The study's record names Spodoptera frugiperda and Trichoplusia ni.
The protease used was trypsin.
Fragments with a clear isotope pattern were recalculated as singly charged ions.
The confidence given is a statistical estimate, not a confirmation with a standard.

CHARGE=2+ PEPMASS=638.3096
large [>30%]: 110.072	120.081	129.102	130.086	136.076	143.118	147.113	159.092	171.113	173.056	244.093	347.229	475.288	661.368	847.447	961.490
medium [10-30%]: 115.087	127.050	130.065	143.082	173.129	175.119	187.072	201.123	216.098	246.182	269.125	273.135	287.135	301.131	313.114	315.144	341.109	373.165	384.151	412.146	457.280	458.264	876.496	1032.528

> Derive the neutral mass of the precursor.
(m/z − 1.00728) × 2 = 1274.605 Da.

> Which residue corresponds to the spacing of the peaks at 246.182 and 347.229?
The spacing comes out at 101.047. That corresponds to threonine (T), residue mass 101.048.

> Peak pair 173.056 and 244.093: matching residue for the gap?
The separation is 71.037, consistent with alanine (A) at residue mass 71.037.

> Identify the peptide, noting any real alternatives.
GDAANWWQTVK, confident, 99%

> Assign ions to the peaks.
244.093: b(3), 147.113: y(1), 661.368: y(5), 159.092: immonium W, 129.102: y(1)-H2O, 347.229: y(3), 130.086: y(1)-NH3, 847.447: y(6), 173.056: b(2), 961.490: y(7), 475.288: y(4), 201.123: int. TV, 458.264: y(4)-NH3, 216.098: a(3), 115.087: int. AA-CO, 173.129: int. TV-CO, 412.146: b(5)-NH3, 143.082: int. AA, 246.182: y(2), 315.144: int. WQ, 301.131: int. NW, 273.135: int. NW-CO, 187.072: int. DA, 1032.528: y(8), 457.280: y(4)-H2O, 373.165: int. WW

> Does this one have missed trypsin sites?
No, none.